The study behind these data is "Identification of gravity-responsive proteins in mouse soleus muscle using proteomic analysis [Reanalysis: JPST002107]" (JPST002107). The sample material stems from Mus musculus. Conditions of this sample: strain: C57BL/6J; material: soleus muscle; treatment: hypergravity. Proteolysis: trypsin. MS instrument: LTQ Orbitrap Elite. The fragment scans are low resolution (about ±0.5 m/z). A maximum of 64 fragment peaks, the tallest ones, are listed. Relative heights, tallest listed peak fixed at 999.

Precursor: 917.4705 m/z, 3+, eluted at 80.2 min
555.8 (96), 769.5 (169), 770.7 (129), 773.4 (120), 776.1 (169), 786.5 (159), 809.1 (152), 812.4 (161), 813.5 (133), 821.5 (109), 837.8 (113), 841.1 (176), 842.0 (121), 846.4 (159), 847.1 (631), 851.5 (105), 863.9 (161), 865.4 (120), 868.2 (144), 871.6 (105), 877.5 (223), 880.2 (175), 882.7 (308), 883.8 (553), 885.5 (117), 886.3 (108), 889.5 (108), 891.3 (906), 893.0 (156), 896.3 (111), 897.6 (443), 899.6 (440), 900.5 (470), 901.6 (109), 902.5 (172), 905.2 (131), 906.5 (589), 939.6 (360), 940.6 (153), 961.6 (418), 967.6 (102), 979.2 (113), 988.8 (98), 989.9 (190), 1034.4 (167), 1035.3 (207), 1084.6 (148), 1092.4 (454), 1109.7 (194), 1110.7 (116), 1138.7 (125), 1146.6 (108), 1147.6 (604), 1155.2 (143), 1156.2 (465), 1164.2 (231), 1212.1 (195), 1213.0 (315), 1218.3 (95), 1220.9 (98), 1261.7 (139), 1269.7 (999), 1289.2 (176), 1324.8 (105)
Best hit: NVNIQNFH[+57.0215]TSWKDGLGLC[+57.0215]ALIHR
Match probability: 25%
Runners-up: NVNIQNFHTSWK[+57.0215]DGLGLC[+57.0215]ALIHR (5%)
Same sequence; the site is what is uncertain.
Peak labels for the first candidate: y6 = 769.5 | y7 = 882.7 | y8 = 939.6 | y10 = 1109.7 | b13++ = 821.5 | b15++ = 906.5 | b15-H2O++ = 897.6 | y8 iso1 = 940.6 | y10 iso1 = 1110.7